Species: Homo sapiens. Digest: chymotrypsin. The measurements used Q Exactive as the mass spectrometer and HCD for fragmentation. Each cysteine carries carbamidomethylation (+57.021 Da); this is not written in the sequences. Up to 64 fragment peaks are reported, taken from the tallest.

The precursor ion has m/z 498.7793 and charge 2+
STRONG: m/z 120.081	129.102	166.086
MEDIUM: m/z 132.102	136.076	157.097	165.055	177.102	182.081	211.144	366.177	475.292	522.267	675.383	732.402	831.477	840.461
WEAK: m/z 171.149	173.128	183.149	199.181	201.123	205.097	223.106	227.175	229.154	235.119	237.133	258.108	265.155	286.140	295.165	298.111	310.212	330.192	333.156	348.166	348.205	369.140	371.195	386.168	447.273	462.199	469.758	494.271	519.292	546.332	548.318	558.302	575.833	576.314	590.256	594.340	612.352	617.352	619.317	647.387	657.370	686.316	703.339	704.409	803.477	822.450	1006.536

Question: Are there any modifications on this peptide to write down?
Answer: No reportable modification.

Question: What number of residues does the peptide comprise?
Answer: Residue count: 9.

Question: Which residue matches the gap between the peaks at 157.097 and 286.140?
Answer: Peak-to-peak difference 129.043; matches glutamate (E), residue mass 129.043.

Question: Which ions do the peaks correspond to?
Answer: 166.086: y1 +F | 265.155: y2 +V | 475.292: y4 +PL | 612.352: y5 +H | 840.461: y7 +EV | 157.097: b2 +GV | 286.140: b3 +E | 522.267: b5 +VH | 619.317: b6 +P | 732.402: b7 +L | 831.477: b8 +V | 822.450: y7-H2O | 129.102: a2 | 494.271: a5 | 704.409: a7 | 803.477: a8 | 183.149: int(PL-CO) | 211.144: int(PL) | 235.119: int(HP) | 237.133: int(VH) | 310.212: int(PLV) | 348.166: int(EVH-H2O) | 348.205: int(HPL) | 366.177: int(EVH) | 447.273: int(VHPL) | 120.081: imm. F

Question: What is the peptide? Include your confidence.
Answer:
1) GVEVHPLVF, probability 99%

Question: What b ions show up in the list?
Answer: b2, b3, b5, b6, b7 and b8.

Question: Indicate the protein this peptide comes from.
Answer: GTP-binding nuclear protein Ran (RAN, P62826), residues 44 to 52.